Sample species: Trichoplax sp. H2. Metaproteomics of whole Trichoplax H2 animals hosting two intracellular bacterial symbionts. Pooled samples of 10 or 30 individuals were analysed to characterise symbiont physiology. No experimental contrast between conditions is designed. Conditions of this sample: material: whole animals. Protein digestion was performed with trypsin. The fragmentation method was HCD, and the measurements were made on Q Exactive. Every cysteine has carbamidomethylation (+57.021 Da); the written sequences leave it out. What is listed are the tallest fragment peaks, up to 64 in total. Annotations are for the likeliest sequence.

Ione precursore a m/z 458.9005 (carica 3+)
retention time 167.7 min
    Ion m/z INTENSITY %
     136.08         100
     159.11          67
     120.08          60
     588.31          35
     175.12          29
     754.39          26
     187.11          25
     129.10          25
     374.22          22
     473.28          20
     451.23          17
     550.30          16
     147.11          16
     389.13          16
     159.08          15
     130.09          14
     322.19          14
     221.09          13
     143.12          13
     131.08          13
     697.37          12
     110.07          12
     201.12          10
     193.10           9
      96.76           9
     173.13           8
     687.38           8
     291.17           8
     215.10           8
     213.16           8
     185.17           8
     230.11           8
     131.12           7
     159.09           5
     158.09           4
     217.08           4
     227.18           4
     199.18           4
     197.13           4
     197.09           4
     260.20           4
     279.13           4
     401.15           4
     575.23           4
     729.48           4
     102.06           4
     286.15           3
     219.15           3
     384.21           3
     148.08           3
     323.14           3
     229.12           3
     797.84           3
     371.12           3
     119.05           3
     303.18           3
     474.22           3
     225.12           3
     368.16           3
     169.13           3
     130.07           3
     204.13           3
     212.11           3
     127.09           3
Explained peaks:
  175.12 y1
  303.18 y2
  374.22 y3
  473.28 y4
  588.31 y5
  687.38 y6
  187.11 b2
  575.23 b6
  158.09 y1-NH3
  159.11 a2
  389.13 internal-SADD
Shortlist: {"SVSADDIVDVAQR": 0.99}
Elemental formula: C56H95N17O23; Calculated monoisotopic mass: 1373.6787 Da; Precursor error: +0.7 ppm; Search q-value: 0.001; Measured neutral mass: 1373.680 Da
Apparently also in the isolation window: YGFVEFR, charge 2, m/z 459.23; its peaks: b2 221.09, y2 322.19, b3 368.16, y3 451.23, y4 550.30, y5 697.37, y6 754.39